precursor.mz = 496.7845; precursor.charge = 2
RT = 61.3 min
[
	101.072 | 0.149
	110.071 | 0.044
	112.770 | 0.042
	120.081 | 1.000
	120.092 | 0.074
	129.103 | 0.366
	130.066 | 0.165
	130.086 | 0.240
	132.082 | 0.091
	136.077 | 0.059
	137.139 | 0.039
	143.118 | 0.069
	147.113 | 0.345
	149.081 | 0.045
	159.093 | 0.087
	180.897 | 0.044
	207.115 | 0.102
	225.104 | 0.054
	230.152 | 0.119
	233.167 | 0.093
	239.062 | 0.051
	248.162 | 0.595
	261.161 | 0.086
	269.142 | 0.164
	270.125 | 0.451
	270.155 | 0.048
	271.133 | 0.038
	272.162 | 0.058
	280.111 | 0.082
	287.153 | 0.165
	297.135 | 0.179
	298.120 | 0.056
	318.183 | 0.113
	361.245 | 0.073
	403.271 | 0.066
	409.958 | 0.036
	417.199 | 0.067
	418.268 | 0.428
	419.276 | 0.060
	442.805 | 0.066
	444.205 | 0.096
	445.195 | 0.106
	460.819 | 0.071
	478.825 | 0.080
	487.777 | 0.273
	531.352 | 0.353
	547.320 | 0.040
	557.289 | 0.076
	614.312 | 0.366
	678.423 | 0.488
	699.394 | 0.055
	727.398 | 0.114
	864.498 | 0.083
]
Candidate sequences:
- QWFLGITK (prob. 99%)
Modifications: none | Formula: C49H73N11O11 | Calculated monoisotopic mass: 991.5491 Da | Bonds covered: 7 of 7 | Protein's organism: Saccharomyces cerevisiae | Observed mass: 991.554 Da | Order not fixed by the main ion series: none
Annotation:
- y(1), 147.113
- y(2), 248.162
- y(3), 361.245
- y(4), 418.268
- y(5), 531.352
- y(6), 678.423
- y(7), 864.498
- y(1)-H2O, 129.103
- y(1)-NH3, 130.086
- y(2)-H2O, 230.152
- b(2)-H2O, 297.135
- b(2)-NH3, 298.120
- b(3)-H2O, 444.205
- b(4)-H2O, 557.289
- b(5)-H2O, 614.312
- b(6)-H2O, 727.398
- a(1), 101.072
- a(2), 287.153
- prec-H2O^2, 487.777
- int FL-CO, 233.167
- int FL, 261.161
- int GIT, 272.162
- int FLG, 318.183
- immonium F, 120.081
- immonium W, 159.093

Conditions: Origin (species): Saccharomyces cerevisiae. The sample: material: mitochondria; genotype: fmp40 deletion; method: Orbitrap Exploris 480, DDA positive mode. Peptides were generated by digestion with trypsin. The fragments were produced by HCD.